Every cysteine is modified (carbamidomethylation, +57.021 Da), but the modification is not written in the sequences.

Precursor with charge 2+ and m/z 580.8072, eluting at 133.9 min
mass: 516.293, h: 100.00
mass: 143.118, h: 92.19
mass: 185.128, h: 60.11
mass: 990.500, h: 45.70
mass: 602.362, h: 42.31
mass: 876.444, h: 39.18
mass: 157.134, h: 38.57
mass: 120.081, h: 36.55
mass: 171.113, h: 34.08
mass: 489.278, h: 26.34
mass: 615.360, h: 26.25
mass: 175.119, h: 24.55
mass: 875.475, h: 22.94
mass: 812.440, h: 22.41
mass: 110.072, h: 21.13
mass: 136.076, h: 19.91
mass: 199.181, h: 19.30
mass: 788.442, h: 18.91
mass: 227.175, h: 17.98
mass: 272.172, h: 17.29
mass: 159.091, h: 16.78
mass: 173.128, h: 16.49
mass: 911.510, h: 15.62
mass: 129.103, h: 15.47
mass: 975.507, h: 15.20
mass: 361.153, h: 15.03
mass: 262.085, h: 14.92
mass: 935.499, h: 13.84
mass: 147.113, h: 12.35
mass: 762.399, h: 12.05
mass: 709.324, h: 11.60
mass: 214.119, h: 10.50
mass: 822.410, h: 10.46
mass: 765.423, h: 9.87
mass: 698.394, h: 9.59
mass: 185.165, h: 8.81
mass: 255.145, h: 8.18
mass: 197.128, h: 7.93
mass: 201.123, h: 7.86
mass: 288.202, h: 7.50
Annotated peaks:
- a2, 143.12
- immonium W, 159.09
- b2, 171.11
- y1, 175.12
- y4, 489.28
- y5, 602.36
- y6, 788.44
- y7, 875.48
- y8, 990.50
Ranking: {"GIDSWINLSR": "near certain, 99%"}
Modified residues: none
Error: +1.1 ppm
Explained intensity: 34%
Bond coverage: 6 of 9
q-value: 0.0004
Species: Homo sapiens
Precursor neutral mass: 1159.600 Da
Order taken from the database: G1-I2, N7-S9

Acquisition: Organism: Homo sapiens. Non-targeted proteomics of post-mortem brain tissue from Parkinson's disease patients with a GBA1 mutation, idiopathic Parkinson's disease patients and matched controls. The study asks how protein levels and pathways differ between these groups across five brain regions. The sample: material: brain tissue; clinical group: idiopathic Parkinson's disease. Proteolysis: trypsin. Which instrument and fragmentation? Q Exactive HF and HCD.